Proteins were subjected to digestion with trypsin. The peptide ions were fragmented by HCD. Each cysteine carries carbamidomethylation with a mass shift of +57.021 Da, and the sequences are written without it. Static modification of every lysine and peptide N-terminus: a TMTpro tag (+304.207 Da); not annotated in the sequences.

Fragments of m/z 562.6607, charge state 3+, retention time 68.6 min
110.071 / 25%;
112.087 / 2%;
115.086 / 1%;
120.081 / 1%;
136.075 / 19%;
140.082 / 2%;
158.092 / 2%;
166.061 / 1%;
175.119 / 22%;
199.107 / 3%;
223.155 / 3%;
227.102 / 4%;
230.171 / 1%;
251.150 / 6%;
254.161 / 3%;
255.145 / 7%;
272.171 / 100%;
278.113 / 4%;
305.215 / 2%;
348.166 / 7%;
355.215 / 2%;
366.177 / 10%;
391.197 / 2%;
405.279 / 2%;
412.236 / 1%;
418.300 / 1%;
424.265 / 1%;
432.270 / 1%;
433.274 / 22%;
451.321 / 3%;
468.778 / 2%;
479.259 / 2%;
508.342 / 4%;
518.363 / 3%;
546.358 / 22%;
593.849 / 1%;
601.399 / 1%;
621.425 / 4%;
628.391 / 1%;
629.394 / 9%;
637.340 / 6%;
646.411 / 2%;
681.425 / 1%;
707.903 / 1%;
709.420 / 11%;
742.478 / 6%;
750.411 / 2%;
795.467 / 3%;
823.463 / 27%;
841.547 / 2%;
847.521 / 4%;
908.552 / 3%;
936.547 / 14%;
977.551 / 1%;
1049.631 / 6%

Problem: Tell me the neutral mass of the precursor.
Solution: Result 1684.960 Da; calc: (m/z − 1.00728) × 3.

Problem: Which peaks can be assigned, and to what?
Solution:
175.119 → y1 +R
272.171 → y2 +P
637.340 → y5 +HLD
977.551 → y8 +NLI
433.274 → b1 +Q
546.358 → b2 +I
709.420 → b3 +Y
823.463 → b4 +N
936.547 → b5 +L
1049.631 → b6 +I
593.849 → b7^2 +H
707.903 → b9^2 +LD
158.092 → y1-NH3
254.161 → y2-H2O
255.145 → y2-NH3
405.279 → a1
518.363 → a2
681.425 → a3
795.467 → a4
908.552 → a5
223.155 → IH-CO internal
251.150 → IH internal
278.113 → YN internal
366.177 → HLD internal
391.197 → IYN internal
479.259 → IHLD internal
110.071 → imm H
112.087 → imm R-NH3
136.075 → imm Y
305.215 → tag ion

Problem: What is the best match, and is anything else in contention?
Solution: QIYNLIHLDPR
Reliability: 0.99
Could also be: none found